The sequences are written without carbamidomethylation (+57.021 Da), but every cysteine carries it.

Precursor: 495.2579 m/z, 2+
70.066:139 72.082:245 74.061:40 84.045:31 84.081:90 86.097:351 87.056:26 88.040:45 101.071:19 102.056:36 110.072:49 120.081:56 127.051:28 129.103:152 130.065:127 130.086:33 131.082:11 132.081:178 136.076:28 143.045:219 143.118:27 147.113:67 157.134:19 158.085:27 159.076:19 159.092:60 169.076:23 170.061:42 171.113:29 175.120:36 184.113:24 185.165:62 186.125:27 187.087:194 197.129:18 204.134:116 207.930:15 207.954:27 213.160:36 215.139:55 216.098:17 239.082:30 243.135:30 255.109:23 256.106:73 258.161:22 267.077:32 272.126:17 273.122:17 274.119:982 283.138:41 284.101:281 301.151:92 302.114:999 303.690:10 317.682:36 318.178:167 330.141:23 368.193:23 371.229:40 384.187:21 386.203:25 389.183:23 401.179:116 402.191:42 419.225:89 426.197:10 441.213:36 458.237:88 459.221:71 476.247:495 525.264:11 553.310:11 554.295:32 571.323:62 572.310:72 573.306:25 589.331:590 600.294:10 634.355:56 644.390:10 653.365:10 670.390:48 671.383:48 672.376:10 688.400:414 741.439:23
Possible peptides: {"DWVLGTNGK": "99%"}
Modifications: none
Elemental formula: C44H68N12O14
Precursor error: +3.5 ppm
Intensity explained: 75%
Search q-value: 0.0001
Order not shown by the fragments: D1-W2
Peak identities:
ion	m/z
b2	302.11
a2	274.12
y6	589.33
y5	476.25
y7	688.40
immonium L/I	86.10
b2-H2O	284.10
immonium V	72.08
y3	318.18
y1-H2O	129.10
y2	204.13
b3	401.18
y3-NH3	301.15
immonium K-NH3	84.08
y4	419.23
y5-H2O	458.24
y6-NH3	572.31
y5-NH3	459.22
y1	147.11
y6-H2O	571.32
internal VL-CO	185.17
immonium W	159.09
y7-H2O	670.39
a1	88.04
internal VLGT	371.23
immonium T	74.06
internal VL	213.16
y1-NH3	130.09
internal LG	171.11
y2-H2O	186.13
internal LG-CO	143.12
immonium N	87.06
internal LGTN	386.20
internal GTN-H2O	255.11
internal GTNG	330.14
internal GT	159.08
internal TN	216.10
internal GTN	273.12
internal GT-CO	131.08

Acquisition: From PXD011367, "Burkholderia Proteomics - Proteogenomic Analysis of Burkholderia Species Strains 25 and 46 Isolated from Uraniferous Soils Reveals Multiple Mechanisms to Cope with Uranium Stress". Organism of origin: Burkholderia sp. H5.7(2011). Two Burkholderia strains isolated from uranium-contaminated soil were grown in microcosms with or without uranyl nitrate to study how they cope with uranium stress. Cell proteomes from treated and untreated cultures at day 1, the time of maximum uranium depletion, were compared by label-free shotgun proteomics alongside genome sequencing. For digestion, trypsin was used. Measured on Q Exactive.